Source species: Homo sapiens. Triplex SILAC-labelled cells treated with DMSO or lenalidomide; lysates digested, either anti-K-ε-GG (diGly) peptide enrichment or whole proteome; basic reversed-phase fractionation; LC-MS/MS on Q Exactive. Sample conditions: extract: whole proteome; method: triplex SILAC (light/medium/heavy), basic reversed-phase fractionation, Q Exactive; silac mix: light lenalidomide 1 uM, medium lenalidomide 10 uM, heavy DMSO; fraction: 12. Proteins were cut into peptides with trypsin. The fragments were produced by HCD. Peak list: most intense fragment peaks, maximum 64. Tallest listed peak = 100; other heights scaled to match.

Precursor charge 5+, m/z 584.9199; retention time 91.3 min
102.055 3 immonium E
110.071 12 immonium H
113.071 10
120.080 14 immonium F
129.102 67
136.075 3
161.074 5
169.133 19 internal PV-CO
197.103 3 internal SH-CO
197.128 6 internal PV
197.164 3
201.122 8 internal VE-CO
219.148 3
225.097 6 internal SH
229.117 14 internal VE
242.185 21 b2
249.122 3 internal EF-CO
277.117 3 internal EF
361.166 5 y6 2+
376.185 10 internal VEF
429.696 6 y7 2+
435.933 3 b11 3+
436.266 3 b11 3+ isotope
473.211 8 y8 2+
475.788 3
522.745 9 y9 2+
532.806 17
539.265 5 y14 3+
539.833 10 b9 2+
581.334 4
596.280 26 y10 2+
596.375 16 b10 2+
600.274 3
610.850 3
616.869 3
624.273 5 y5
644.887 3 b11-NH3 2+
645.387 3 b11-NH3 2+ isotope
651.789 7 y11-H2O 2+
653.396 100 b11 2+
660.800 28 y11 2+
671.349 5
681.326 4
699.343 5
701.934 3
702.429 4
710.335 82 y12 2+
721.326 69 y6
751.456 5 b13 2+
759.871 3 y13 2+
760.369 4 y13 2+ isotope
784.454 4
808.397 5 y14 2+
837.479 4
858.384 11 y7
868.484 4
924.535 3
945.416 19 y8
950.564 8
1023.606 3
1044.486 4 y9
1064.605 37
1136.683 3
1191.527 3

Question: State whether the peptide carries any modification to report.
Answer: Yes; carbamidomethylation on C24.

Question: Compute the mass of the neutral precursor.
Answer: Neutral mass: 2919.563 Da; formula: (m/z − 1.00728) × 5.

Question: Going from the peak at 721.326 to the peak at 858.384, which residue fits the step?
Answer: The distance between the peaks is 137.058, which fits the residue mass of histidine (H), 137.059.

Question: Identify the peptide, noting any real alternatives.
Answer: LKPVELRELLNPVVEFVSHPSTTC(cam)R
Confidence in the match: almost certain, 99%

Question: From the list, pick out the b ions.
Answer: b2, b9, b10, b11 and b13.

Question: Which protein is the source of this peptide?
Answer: DNA-dependent protein kinase catalytic subunit (PRKDC, P78527), residues 2446 to 2470.